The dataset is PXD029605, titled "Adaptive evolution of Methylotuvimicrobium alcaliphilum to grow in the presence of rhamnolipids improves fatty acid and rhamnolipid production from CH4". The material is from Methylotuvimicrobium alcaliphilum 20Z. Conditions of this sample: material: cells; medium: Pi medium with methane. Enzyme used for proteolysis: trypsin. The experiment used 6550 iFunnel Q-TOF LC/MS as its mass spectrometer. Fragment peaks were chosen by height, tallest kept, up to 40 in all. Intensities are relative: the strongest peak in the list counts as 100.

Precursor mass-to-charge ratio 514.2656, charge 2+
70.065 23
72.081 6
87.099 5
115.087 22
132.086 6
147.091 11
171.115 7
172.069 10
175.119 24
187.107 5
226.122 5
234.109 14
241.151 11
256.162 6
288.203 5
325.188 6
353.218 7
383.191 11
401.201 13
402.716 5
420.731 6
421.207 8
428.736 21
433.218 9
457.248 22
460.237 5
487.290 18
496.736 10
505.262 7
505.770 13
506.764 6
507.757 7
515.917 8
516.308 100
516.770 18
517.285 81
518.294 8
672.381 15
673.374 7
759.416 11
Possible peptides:
- GGGPSGQAGAIR | 99%
PTMs: none; Theoretical neutral mass: 1026.5207 Da; Precursor mass error: -3.9 ppm; From protein: Small ribosomal subunit protein uS9 (rpsI, G4SUE8); Observed mass: 1026.517 Da
Interpreted peaks: y1 = 175.119, y2 = 288.203, y5 = 487.290, y7 = 672.381, y8 = 759.416, y9++ = 428.736, y10++ = 457.248, b3 = 172.069, parent-H2O++ = 505.262, imm(P) = 70.065